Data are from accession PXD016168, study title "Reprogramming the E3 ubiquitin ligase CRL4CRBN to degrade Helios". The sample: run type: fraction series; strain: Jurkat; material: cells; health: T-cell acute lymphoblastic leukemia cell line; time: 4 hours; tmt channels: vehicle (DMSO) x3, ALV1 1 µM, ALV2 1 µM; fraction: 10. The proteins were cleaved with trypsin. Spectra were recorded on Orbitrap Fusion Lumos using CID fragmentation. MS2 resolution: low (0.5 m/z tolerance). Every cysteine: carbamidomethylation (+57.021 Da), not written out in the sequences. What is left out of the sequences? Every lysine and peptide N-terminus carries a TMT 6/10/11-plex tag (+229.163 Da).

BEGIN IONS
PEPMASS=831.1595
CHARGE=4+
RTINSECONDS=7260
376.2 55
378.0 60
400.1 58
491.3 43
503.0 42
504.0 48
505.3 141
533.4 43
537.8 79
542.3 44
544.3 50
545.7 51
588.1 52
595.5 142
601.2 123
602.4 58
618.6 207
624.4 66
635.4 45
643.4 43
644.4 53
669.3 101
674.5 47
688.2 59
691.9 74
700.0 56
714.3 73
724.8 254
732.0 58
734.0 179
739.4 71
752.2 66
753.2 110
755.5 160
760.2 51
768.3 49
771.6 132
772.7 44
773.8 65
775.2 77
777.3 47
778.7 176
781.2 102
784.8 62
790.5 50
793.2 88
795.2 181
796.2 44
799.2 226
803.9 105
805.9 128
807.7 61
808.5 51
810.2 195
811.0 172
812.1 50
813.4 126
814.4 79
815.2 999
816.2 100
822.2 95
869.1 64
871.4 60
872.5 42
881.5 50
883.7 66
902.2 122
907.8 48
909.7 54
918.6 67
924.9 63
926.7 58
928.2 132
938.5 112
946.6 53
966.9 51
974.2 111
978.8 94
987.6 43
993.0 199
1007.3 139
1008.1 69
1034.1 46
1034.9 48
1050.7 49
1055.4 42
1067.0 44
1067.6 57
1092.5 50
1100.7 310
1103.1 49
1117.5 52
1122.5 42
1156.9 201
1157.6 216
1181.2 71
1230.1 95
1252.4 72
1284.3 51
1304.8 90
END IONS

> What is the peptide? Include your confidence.
KPDCDDWESGLNAM[Oxidation]ECALHLEK [confident, 99%]

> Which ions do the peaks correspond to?
376.2	y1
505.3	y2
618.6	y3
755.5	y4
781.2	y11 2+
909.7	y14 2+
595.5	b6 2+
753.2	b8 2+
938.5	b12 2+
902.2	b19 3+
771.6	a3
974.2	y15 2+ or b13 2+

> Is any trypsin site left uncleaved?
Zero.

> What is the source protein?
Ferritin heavy chain (FTH1, P02794), residues 88 to 109.